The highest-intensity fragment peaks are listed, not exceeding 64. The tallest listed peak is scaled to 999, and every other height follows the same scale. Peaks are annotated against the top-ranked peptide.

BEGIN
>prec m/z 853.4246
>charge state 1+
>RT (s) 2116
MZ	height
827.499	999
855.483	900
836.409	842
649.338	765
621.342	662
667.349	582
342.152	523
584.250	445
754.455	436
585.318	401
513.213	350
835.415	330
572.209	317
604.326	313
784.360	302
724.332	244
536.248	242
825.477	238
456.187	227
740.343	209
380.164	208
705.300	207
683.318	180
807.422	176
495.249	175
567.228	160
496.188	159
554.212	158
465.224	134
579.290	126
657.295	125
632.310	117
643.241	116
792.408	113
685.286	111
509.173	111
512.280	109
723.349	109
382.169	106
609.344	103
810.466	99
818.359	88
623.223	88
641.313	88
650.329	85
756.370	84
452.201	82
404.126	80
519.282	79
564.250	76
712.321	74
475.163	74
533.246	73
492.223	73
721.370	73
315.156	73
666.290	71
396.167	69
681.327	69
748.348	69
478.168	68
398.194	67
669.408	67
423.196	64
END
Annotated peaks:
342.152,y2
456.187,y3
513.213,y4
584.250,y5
683.318,y6
740.343,y7
512.280,b6
649.338,b7
496.188,y4-NH3
567.228,y5-NH3
666.290,y6-NH3
495.249,b6-NH3
632.310,b7-NH3
621.342,a7
835.415,p-H2O
836.409,p-NH3
380.164,int(AGNH)
Candidates, best first:
- IGVAGNHW | 0.99
Elemental formula: C39H56N12O10; Monoisotopic mass: 852.4242 Da; Error: -8.1 ppm; Intensity explained: 40%; Cleavages seen: 7 of 7; Protein's organism: Homo sapiens; Order taken from the database: none

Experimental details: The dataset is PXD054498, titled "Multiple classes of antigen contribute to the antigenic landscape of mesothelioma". This sample is of Homo sapiens origin. Conditions of this sample: material: pleural effusion cells; clinical group: epithelioid malignant pleural mesothelioma; extract: HLA class I peptides (W6/32 immunoprecipitation). Proteolytic digestion was not part of the sample preparation. The mass spectrometer was Bruker Daltonics timsTOF series.